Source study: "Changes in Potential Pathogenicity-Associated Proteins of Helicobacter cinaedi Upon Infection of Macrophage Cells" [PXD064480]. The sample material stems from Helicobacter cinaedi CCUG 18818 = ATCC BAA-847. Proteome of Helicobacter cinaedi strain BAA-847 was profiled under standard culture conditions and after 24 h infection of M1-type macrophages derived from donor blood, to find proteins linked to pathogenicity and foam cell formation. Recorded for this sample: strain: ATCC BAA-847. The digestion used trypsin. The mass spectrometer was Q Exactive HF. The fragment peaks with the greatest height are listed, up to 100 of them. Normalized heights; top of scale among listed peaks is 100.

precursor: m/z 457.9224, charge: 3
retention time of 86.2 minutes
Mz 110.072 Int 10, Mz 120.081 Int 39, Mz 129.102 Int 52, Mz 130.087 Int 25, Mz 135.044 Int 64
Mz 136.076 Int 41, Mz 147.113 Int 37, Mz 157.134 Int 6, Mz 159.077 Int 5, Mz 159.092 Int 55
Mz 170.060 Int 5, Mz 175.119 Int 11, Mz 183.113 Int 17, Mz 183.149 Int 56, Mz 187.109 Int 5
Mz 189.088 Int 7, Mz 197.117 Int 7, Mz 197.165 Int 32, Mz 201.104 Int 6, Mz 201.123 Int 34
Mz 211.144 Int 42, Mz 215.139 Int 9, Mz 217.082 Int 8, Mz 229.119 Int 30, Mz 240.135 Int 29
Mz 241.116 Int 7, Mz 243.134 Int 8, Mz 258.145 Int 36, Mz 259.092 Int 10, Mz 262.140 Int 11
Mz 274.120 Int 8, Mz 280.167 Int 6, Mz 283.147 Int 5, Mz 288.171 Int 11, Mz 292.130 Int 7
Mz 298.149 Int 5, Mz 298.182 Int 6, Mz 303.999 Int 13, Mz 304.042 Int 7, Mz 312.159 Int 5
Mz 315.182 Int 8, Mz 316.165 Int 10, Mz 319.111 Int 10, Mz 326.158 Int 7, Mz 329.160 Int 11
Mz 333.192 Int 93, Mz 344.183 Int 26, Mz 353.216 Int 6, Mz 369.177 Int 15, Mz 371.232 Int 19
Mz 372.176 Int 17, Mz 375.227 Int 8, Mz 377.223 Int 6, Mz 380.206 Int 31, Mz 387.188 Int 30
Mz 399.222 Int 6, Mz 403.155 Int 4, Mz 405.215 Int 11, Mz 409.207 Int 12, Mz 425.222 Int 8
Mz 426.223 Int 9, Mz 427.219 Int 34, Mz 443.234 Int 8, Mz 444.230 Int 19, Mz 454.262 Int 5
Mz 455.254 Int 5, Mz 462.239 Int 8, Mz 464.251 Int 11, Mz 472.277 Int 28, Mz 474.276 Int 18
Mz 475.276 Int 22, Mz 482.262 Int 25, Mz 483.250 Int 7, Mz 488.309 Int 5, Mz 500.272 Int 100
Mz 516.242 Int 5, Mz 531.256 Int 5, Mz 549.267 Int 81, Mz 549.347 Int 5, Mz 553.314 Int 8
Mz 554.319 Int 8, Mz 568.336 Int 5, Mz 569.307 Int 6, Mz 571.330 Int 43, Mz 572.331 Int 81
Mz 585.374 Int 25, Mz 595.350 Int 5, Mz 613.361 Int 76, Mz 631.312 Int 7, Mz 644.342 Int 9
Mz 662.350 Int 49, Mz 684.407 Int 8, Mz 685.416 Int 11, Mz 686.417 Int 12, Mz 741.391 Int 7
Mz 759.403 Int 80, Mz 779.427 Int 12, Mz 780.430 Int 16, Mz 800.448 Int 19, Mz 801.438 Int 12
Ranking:
1. KEEILPLSEWK - 99%
Modified residues: none; Elemental formula: C64H102N14O19; Theoretical neutral mass: 1370.7446 Da; Precursor mass error: +0.6 ppm; Intensity explained: 57%; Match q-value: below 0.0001; Protein match: Transcriptional activator (flgR, A0AAI8MMB7); Protein's organism: Helicobacter cinaedi
Peak assignments: 129.102: y1-H2O, 130.087: y1-NH3, 147.113: y1, 159.092: imm. W, 183.113: internal LS-H2O, 183.149: internal LP-CO, 189.088: internal SE-CO, 201.123: internal LS, 211.144: internal LP, 215.139: internal EI-CO, 217.082: internal SE, 240.135: b2-H2O, 241.116: b2-NH3, 243.134: internal EI, 258.145: b2, 259.092: internal EE, 315.182: y2-H2O, 316.165: y2-NH3, 333.192: y2, 369.177: b3-H2O, 372.176: internal EEI, 380.206: y6++, 387.188: b3, 427.219: internal PLSE, 462.239: y3, 472.277: a4, 482.262: b4-H2O, 483.250: b4-NH3, 500.272: b4, 516.242: internal LSEW, 531.256: y4-H2O, 549.267: y4, 595.350: b5-H2O, 613.361: b5, 644.342: y5-H2O, 662.350: y5, 741.391: y6-H2O, 759.403: y6
Likely co-fragmented peptide: LDLPPMVK [z=2] - 229.119: b2, 377.223: y3, 474.276: y4, 571.330: y5, 684.407: y6